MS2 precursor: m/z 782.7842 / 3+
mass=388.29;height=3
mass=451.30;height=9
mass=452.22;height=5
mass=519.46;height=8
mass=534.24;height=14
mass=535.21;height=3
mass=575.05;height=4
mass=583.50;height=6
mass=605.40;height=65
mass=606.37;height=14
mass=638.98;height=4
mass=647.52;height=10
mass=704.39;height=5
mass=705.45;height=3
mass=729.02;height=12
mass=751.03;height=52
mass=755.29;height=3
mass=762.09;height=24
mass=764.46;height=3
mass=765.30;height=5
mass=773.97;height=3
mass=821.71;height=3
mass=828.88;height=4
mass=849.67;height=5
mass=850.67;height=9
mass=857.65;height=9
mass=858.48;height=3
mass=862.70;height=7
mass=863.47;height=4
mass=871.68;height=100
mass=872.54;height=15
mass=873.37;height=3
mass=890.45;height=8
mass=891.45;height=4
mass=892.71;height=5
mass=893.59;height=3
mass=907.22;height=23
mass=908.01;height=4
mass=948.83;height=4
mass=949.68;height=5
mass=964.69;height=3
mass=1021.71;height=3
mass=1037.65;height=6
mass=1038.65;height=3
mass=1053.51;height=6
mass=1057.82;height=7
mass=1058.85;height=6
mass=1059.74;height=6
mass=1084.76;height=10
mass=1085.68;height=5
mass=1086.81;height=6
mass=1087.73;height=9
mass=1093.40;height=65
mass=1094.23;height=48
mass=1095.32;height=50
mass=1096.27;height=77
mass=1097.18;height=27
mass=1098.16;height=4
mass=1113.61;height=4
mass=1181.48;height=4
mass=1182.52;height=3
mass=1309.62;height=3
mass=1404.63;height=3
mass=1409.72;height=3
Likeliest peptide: (tmtpro)-NDLGWYQQK(tmtpro)PGK(tmtpro)
Chance of being right: 99%
Mods: a TMTpro tag on the N-terminus, a TMTpro tag on K9 and a TMTpro tag on K12 | Calculated monoisotopic mass: 2345.3314 Da | Cleavages seen: 10 of 11 | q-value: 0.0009 | Measured neutral mass: 2345.331 Da | Residues whose order the peaks leave open: P10-G11
Peak identities: y1 = 451.30; y4(2+) = 519.46; b2 = 534.24; b2 13C = 535.21; y5(2+) = 583.50; y3 = 605.40; y3 13C = 606.37; y6(2+) = 647.52; b4 = 704.39; b4 13C = 705.45; y7(2+) = 729.02; y9(2+) = 850.67; b9(2+) = 871.68; b5 = 890.45; b5 13C = 891.45; y10(2+) = 907.22; y11(2+) = 964.69; y4 = 1037.65; y4 13C = 1038.65; b6 = 1053.51; b7 = 1181.48; b7 13C = 1182.52; b8 = 1309.62

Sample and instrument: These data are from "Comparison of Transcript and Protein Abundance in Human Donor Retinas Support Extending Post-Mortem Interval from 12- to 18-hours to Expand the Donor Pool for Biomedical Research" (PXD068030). This one is from Homo sapiens. Sample conditions: material: retina (macular punch inferior to fovea); mixed in multiplex: post-mortem interval 12 h and 18 h, 7 donors; fraction: high pH fraction 33% acetonitrile. The protein sample was treated with trypsin for digestion. Instrument: Orbitrap Eclipse, CID. The fragment scans are low resolution (about ±0.5 m/z).